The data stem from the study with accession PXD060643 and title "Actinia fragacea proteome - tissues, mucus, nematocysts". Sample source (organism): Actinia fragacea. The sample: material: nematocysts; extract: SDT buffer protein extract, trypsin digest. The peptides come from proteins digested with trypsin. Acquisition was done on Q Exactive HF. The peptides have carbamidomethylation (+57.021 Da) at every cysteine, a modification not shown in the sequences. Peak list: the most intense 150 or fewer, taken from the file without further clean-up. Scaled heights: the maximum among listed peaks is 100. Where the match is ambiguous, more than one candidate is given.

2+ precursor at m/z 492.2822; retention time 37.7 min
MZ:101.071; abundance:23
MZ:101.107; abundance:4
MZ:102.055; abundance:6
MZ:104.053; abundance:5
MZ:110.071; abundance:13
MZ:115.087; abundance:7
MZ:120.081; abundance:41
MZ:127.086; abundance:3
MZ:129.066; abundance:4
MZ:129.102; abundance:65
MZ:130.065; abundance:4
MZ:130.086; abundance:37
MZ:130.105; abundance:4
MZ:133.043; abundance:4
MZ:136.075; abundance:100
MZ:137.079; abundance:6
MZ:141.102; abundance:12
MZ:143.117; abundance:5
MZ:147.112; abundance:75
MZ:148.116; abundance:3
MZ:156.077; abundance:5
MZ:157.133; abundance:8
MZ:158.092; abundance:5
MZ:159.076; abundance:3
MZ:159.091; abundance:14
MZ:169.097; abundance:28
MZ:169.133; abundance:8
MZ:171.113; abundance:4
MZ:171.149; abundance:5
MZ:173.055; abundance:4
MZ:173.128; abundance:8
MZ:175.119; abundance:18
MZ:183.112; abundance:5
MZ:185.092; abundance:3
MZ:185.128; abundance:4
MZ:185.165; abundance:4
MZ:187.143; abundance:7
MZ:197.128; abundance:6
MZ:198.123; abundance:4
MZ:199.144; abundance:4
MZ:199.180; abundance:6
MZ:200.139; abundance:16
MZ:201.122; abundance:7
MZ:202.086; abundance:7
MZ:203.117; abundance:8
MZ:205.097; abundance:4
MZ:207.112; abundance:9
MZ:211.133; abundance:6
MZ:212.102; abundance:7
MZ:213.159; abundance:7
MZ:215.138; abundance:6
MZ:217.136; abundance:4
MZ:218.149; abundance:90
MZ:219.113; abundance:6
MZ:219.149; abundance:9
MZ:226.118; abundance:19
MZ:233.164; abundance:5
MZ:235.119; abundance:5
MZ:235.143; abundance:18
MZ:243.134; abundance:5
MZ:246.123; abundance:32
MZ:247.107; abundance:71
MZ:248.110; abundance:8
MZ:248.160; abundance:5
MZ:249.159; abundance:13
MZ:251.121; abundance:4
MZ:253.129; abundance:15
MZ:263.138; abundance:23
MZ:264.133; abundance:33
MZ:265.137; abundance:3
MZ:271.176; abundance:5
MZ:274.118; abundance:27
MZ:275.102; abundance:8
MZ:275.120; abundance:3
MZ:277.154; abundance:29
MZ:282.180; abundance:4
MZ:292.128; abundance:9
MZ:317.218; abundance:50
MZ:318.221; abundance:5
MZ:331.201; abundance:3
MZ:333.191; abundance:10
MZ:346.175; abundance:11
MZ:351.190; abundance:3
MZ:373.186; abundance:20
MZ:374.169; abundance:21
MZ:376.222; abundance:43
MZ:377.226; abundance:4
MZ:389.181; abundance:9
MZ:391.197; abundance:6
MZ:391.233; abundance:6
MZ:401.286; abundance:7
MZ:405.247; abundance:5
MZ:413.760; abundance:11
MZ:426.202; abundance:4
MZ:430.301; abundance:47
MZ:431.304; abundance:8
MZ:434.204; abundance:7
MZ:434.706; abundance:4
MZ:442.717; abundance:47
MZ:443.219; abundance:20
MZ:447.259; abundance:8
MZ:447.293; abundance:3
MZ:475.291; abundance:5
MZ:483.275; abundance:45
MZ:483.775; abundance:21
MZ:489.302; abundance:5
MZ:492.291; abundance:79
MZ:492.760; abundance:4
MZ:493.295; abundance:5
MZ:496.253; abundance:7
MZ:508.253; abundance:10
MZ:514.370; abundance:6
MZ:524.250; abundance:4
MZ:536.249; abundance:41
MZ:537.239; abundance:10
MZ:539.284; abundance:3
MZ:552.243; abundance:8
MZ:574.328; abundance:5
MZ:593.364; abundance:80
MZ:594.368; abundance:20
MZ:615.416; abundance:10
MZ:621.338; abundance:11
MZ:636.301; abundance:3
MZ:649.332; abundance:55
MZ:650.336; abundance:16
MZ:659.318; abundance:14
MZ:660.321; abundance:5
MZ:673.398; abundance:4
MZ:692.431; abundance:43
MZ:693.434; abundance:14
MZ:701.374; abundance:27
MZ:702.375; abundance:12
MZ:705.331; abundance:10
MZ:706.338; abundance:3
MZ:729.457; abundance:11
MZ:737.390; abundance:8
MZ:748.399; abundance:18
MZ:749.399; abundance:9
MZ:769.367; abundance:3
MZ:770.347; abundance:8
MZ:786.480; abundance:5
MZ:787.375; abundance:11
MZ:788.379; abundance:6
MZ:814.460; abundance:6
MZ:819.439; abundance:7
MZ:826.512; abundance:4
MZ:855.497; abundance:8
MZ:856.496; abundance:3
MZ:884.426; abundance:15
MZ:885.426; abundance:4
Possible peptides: {"QYVYLVAK": "firm"}
Mass error: +1.1 ppm
Share of listed intensity explained: 56%
Measured neutral mass: 982.550 Da
Order taken from the database: none
Matched peaks: 101.071: a1, 101.107: immonium K, 129.102: y1-18, 130.086: y1-17, 130.105: y1-18 isotope, 136.075: immonium Y, 137.079: immonium Y isotope, 143.117: int. VA-28, 147.112: y1, 148.116: y1 isotope, 171.113: int. VA, 185.165: int. LV-28, 200.139: y2-18, 201.122: y2-17, 213.159: int. LV, 218.149: y2, 235.143: int. YV-28, 249.159: int. YL-28, 263.138: int. YV, 264.133: a2, 265.137: a2 isotope, 274.118: b2-18, 275.102: b2-17, 275.120: b2-18 isotope, 277.154: int. YL, 292.128: b2, 317.218: y3, 318.221: y3 isotope, 373.186: b3-18, 374.169: b3-17, 376.222: int. VYL, 377.226: int. VYL isotope, 391.197: b3, 426.202: int. YVY, 430.301: y4, 431.304: y4 isotope, 447.259: int. YLVA, 475.291: int. VYLV, 483.275: prec-18^2+, 483.775: prec-18^2+ isotope, 536.249: b4-18, 539.284: int. YVYL, 593.364: y5, 594.368: y5 isotope, 649.332: b5-18, 650.336: b5-18 isotope, 692.431: y6, 693.434: y6 isotope, 748.399: b6-18, 749.399: b6-18 isotope, 819.439: b7-18, 855.497: y7, 856.496: y7 isotope